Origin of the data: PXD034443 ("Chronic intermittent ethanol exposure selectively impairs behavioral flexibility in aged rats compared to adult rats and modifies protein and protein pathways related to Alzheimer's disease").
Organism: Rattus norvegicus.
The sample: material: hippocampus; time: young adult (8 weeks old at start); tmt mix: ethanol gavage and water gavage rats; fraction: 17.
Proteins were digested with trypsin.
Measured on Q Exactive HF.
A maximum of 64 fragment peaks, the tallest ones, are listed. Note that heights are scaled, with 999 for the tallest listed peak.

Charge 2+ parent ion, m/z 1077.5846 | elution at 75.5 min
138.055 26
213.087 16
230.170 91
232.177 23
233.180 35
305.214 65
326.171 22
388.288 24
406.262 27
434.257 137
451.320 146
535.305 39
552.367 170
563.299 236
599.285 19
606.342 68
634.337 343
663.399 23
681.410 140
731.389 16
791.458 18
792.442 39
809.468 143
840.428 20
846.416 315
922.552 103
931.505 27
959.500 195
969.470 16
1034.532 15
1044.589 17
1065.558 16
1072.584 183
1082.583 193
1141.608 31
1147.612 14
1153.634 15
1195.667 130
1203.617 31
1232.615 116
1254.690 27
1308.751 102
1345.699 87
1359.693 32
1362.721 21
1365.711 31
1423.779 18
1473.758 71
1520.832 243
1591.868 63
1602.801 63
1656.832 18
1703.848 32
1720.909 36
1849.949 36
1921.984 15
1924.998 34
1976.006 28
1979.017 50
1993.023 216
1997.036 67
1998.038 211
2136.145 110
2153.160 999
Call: [+304.2071]-EEAPDILC[+57.0215]LQETK[+304.2071]
ID confidence: very high
Could also be: none
Molecular formula: C81[13C]14H158N18[15N]4O31S; Monoisotopic mass: 2153.1535 Da; Precursor error: +0.5 ppm; Explained intensity: 62%; Protein: DNA repair nuclease/redox regulator APEX1 (Apex1, P43138)
Identified fragments:
213.087  int(PD)
305.214  cleaved tag
326.171  int(PDI)
406.262  a1
434.257  b1
451.320  y1
535.305  a2
552.367  y2
563.299  b2
599.285  int(PDILC[+57.0215])
606.342  a3
634.337  b3
663.399  y3-H2O
681.410  y3
731.389  b4
791.458  y4-H2O
792.442  y4-NH3
809.468  y4
846.416  b5
922.552  y5
931.505  a6
959.500  b6
1044.589  a7
1065.558  y6-NH3
1072.584  b7
1082.583  y6
1195.667  y7
1232.615  b8
1308.751  y8
1345.699  b9
1423.779  y9
1473.758  b10
1520.832  y10
1591.868  y11
1602.801  b11
1703.848  b12
1720.909  y12